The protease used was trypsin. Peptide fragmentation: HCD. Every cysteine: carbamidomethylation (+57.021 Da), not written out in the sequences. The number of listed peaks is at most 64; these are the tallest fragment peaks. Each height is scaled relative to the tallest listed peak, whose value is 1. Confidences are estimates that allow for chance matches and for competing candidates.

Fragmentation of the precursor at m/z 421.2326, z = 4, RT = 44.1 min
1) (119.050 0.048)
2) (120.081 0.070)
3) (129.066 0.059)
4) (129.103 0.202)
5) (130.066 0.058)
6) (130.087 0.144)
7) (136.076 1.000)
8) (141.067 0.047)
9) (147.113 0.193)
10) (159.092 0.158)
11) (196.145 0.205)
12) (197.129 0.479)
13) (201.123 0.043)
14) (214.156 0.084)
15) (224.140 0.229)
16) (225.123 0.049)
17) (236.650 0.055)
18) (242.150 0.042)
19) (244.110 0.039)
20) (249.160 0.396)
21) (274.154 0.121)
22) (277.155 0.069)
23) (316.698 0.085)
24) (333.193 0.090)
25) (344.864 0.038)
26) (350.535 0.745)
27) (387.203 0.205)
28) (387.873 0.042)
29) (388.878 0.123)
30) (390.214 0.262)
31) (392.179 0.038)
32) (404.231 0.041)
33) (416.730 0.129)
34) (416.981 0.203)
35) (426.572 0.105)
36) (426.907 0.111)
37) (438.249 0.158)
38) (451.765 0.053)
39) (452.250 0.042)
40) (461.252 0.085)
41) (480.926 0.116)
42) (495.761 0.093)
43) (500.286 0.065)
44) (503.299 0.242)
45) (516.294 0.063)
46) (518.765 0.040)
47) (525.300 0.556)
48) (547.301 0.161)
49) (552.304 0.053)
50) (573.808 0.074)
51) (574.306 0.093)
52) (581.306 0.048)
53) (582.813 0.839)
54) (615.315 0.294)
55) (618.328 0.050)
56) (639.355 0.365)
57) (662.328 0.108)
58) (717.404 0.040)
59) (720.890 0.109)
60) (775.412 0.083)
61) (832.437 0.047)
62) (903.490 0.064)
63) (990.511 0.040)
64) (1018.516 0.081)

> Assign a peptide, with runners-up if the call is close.
  QLYIDFRKDLGWK (firm)

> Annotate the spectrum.
120.081 is imm. F, 129.103 is y(1)-H2O, 130.087 is y(1)-NH3, 136.076 is imm. Y, 147.113 is y(1), 159.092 is imm. W, 214.156 is a(2), 224.140 is b(2)-H2O, 225.123 is b(2)-NH3, 242.150 is b(2), 244.110 is int. GW, 249.160 is int. LY-CO, 277.155 is int. LY, 333.193 is y(2), 350.535 is y(8)+++, 387.203 is b(3)-H2O, 388.878 is y(9)+++, 390.214 is y(3), 392.179 is int. YID, 416.730 is prec-H2O++++, 416.981 is prec-NH3++++, 426.572 is y(10)+++, 426.907 is y(10)+++ iso1, 451.765 is y(7)++, 480.926 is y(11)+++, 500.286 is b(4)-H2O, 503.299 is y(4), 516.294 is y(8)-H2O++, 525.300 is y(8)++, 547.301 is int. DFRK, 573.808 is y(9)-H2O++, 574.306 is y(9)-H2O++ iso1, 581.306 is b(9)-H2O++, 582.813 is y(9)++, 615.315 is b(5)-H2O, 618.328 is y(5), 639.355 is y(10)++, 720.890 is y(11)++

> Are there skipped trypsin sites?
2 in total, after R7 and K8.